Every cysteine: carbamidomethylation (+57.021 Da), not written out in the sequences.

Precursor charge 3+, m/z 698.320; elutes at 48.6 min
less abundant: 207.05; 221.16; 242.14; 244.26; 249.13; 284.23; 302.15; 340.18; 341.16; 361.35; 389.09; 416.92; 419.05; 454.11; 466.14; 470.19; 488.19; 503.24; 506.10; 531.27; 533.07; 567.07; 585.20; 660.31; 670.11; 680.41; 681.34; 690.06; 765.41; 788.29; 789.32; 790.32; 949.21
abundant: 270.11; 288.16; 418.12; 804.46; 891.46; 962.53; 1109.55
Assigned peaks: 418.12 -> y3; 789.32 -> y6; 531.27 -> y4; 949.21 -> y7; 788.29 -> b8; 660.31 -> y5; 454.11 -> b5; 361.35 -> y2
Proposed sequence: IGDPASCSLTAACEELGWR
Confidence: fairly confident
Theoretical neutral mass: 2091.9354 Da | Explained intensity: 19% | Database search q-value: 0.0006 | Species: Bacillus subtilis | Neutral mass: 2091.938 Da | Order taken from the database: I1-A5, S6-S8, L9-A12, W18-R19

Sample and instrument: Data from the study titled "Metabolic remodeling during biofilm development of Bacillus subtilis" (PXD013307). The sample material stems from Bacillus subtilis subsp. subtilis NCIB 3610 = ATCC 6051 = DSM 10. Sample conditions: strain: NCIB 3610; material: pellicle biofilm cells; time: 32 h. Digestion protease: trypsin. The fragments were produced by HCD. Fragment m/z values are accurate only to about 0.5.